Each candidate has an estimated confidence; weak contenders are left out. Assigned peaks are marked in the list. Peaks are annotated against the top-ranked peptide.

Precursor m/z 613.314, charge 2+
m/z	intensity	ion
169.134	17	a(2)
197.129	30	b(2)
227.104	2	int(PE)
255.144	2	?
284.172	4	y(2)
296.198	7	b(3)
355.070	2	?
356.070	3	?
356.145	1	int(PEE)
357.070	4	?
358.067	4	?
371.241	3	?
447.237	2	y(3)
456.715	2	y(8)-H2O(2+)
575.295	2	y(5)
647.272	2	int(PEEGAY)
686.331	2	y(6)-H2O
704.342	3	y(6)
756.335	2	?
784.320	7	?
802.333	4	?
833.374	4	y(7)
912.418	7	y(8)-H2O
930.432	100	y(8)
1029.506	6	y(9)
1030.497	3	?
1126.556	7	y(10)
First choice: VPVPEEGAYHK (99%)
Modifications: none
Chemical formula: C56H84N14O17
Calculated mass: 1224.6139 Da
Matched intensity: 85%
Cleavages seen: 8 of 10
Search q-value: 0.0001
Protein's organism: Trichoplusia ni
Precursor neutral mass: 1224.613 Da

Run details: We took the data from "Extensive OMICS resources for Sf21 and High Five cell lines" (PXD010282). The study's record names Spodoptera frugiperda and Trichoplusia ni. Proteogenomic resource study building genome assemblies and gene predictions for the insect cell lines Sf21 (Spodoptera frugiperda) and High Five (Trichoplusia ni). Deep proteomes of each cell line were acquired to validate predicted genes; there is no experimental treatment. Conditions of this sample: strain: High Five; material: cells; extract: tryptic peptides, high pH reversed-phase prefractionated; method: MaxQuant Andromeda peak list, HCD FTMS. The peptides come from proteins digested with trypsin. Charge deconvolution was applied to those fragments whose charge was readable.